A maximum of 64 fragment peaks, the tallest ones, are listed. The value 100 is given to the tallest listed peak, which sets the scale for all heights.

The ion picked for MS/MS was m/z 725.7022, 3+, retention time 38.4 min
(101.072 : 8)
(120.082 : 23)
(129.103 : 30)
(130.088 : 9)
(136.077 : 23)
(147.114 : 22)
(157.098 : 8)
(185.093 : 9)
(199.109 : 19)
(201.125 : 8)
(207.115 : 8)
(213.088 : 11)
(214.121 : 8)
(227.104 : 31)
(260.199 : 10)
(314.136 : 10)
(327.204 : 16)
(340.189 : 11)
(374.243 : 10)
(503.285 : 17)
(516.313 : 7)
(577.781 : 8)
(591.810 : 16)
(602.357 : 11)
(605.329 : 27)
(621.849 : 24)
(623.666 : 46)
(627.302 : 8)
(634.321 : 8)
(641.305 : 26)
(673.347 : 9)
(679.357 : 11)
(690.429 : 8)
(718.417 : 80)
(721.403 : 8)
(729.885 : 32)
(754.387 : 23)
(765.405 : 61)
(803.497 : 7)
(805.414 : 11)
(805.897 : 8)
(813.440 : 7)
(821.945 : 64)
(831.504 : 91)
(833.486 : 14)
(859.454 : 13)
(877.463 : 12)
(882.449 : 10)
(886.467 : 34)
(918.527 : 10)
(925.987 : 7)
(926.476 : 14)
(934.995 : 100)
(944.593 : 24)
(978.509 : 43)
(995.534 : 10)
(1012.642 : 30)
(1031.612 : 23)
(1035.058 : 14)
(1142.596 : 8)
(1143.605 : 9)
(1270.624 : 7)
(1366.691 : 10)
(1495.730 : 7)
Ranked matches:
1. TGPDSPLTTYFLQIGEHNGK (confidence 90%)
Modified residues: none; Precursor mass error: +9.4 ppm; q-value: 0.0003; Residues whose order the peaks leave open: T1-S5, P6-Y10, G15-G19
Identified fragments: 101.07 [immonium Q] | 120.08 [immonium F] | 129.10 [y1-H2O] | 130.09 [y1-NH3] | 136.08 [immonium Y] | 147.11 [y1] | 641.31 [y6] | 754.39 [y7] | 859.45 [y15^2] | 882.45 [y8] | 978.51 [y9-NH3] | 995.53 [y9] | 1142.60 [y10] | 1143.61 [y10 iso1]
Likely interfering peptide: KYEALLLLSPELATDNRQEIVENLK (4+), giving 260.20 [y2] | 374.24 [y3] | 503.29 [y4] | 602.36 [y5] | 605.33 [b5] | 718.42 [b6] | 831.50 [b7] | 944.59 [b8]

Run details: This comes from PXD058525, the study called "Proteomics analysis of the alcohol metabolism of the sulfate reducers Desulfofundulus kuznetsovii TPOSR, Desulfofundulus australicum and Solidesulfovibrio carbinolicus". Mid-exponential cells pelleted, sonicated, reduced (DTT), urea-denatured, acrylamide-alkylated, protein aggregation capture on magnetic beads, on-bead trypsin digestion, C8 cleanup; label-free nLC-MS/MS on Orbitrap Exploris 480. Sample details: material: cells; genotype: wild type; treatment: electron donor: methanol; dose: 20 mM; medium: sulfate basal medium with cobalt and vitamin B12; time: mid-exponential phase. Protease: trypsin. Data were collected with HCD fragmentation on Orbitrap Exploris 480.